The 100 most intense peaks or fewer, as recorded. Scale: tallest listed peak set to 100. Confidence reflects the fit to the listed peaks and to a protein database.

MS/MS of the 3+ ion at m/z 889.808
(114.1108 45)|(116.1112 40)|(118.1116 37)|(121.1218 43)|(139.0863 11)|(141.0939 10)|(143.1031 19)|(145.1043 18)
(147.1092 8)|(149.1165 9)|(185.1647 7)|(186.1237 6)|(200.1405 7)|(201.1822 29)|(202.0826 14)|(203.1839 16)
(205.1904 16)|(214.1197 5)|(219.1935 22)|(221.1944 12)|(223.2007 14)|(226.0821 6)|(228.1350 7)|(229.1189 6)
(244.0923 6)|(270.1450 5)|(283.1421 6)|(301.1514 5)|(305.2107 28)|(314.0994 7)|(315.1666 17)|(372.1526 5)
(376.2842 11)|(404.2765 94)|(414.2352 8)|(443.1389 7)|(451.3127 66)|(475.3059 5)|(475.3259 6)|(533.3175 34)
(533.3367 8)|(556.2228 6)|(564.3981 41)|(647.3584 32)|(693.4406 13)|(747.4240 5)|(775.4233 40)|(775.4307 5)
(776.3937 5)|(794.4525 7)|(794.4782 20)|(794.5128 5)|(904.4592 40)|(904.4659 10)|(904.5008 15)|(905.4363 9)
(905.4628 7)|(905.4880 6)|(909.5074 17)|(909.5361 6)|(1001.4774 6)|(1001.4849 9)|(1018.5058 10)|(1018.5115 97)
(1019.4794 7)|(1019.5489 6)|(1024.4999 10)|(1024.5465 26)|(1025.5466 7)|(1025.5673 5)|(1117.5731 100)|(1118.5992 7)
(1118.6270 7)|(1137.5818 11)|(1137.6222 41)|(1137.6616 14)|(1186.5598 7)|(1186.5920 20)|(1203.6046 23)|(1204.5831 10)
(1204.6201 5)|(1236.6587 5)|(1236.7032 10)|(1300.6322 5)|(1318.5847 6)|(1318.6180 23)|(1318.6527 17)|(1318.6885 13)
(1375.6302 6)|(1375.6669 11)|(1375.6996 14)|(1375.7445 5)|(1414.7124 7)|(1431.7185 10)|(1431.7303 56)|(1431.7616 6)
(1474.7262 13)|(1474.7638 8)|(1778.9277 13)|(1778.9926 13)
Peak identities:
114.1108  reporter ion
116.1112  reporter ion
118.1116  reporter ion
121.1218  reporter ion
202.0826  int. SN
226.0821  int. EN-H2O
228.1350  int. NL
229.1189  int. ID
244.0923  int. EN
301.1514  int. NVS
305.2107  intact tag
315.1666  int. SNL
376.2842  a1
404.2765  b1
414.2352  int. VSNL
451.3127  y1
533.3175  b2
564.3981  y2
647.3584  b3
693.4406  y3
747.4240  a4
775.4233  b4
794.4782  y4
904.4659  b5
905.4628  b5 iso1
909.5074  y5
1001.4849  b6-NH3
1018.5115  b6
1024.5465  y6
1025.5466  y6 iso1
1117.5731  b7
1137.6222  y7
1186.5920  b8-H2O
1204.5831  b8
1236.7032  y8
1300.6322  b9-H2O
1318.6527  b9
1414.7124  b10-NH3
1431.7303  b10
Interpretation: [+304.2054]-VENQENVSNLVIDDTELK[+304.2054] (confidence 0.99)
Modifications: an iTRAQ 8-plex tag on the N-terminus and an iTRAQ 8-plex tag on K18 | Chemical formula: C100[13C]14H191N29[15N]2O41 | Monoisotopic mass: 2666.4224 Da | Matched intensity: 63% | From protein: Adenylyl cyclase-associated protein (CAP1, A0ABI8AJ08) | Position in protein: 335-352 | Species: Felis catus | Neutral mass: 2666.402 Da | Order not fixed by the main ion series: none

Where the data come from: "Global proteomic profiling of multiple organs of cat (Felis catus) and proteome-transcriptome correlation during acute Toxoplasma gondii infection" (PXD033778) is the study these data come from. Source organism: Felis catus. Sample details: time: 7 days post-infection. Protease: trypsin. The measurements were made on TripleTOF 5600.